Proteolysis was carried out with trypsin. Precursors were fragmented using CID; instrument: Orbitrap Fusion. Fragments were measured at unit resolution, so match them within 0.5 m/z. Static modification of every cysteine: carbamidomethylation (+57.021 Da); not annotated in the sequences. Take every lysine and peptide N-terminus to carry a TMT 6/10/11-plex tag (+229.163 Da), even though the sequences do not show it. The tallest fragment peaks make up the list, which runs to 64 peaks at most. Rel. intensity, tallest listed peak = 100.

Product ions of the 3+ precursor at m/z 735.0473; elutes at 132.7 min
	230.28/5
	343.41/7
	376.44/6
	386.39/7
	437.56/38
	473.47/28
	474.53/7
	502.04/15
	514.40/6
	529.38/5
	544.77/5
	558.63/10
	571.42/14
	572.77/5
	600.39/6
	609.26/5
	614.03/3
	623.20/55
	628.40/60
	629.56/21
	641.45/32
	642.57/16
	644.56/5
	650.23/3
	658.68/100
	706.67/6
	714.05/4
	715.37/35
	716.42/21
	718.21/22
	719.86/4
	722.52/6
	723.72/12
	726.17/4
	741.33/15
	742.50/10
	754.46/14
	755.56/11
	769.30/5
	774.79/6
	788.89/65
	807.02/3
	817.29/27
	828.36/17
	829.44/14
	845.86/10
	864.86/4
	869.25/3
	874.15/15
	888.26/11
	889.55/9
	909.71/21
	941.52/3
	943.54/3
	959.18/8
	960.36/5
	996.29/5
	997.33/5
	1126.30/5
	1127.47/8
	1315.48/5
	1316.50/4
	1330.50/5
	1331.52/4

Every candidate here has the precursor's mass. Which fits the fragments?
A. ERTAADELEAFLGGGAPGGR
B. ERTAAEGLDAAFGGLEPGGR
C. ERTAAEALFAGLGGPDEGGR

Choice A (ERTAADELEAFLGGGAPGGR). Matched fragment ions of the b and y series: 21 for A, 12 for B and 4 for C.

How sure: 99%
Interpreted peaks: 386.39 (y4), 514.40 (y6), 571.42 (y7), 628.40 (y8), 741.33 (y9), 888.26 (y10), 544.77 (y12 2+), 1330.50 (y14), 437.56 (b6 2+), 502.04 (b7 2+), 558.63 (b8 2+), 623.20 (b9 2+), 1315.48 (b10), 658.68 (b10 2+), 788.89 (b12 2+), 817.29 (b13 2+), 845.86 (b14 2+), 874.15 (b15 2+), 909.71 (b16 2+), 723.72 (y15 2+ or b11-NH3 2+), 629.56 (y8 iso1), 1316.50 (b10 iso1), 1331.52 (y14 iso1)